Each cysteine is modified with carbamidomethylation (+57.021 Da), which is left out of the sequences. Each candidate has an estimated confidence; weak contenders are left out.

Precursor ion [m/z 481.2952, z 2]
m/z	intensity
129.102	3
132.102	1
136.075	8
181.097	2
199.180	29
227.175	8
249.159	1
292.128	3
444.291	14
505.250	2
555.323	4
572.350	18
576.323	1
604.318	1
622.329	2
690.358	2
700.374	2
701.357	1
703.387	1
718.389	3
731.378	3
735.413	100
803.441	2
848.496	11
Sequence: LIYQGRVL
ID confidence: very strong, 99%
Formula: C45H76N12O11; Mass error: +0.2 ppm; Bonds covered: 5 of 7; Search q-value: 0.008; Protein: Large proline-rich protein BAG6 (BAG6, P46379); Stretches of unproven order: G5-V7
Matched peaks: y1 = 132.102, imm(Y) = 136.075, a2 = 199.180, b2 = 227.175, internal YQ = 292.128, y4 = 444.291, internal YQGR = 505.250, y5-NH3 = 555.323, y5 = 572.350, y6-NH3 = 718.389, y6 = 735.413, y7 = 848.496

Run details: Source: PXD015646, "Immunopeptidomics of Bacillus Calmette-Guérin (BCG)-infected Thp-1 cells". PMA-differentiated THP-1 cells infected with BCG-GFP; lysis, immunoprecipitation with W6/32 (HLA class I), acid elution, RP-HPLC cleanup into two pooled fractions (odd/even); nanoLC-MS/MS on Orbitrap Fusion Lumos, HCD, searched with no enzyme specificity. Conditions of this sample: organism: Homo sapiens infected with Mycobacterium bovis BCG; strain: THP-1; material: macrophage-like cells (PMA-differentiated); treatment: infection with BCG-GFP; extract: HLA class I-bound peptides (W6/32 immunoprecipitation); fraction: pooled odd HPLC fractions. The workflow contained no protease digestion step. The mass spectrometer used for acquisition was Orbitrap Fusion Lumos.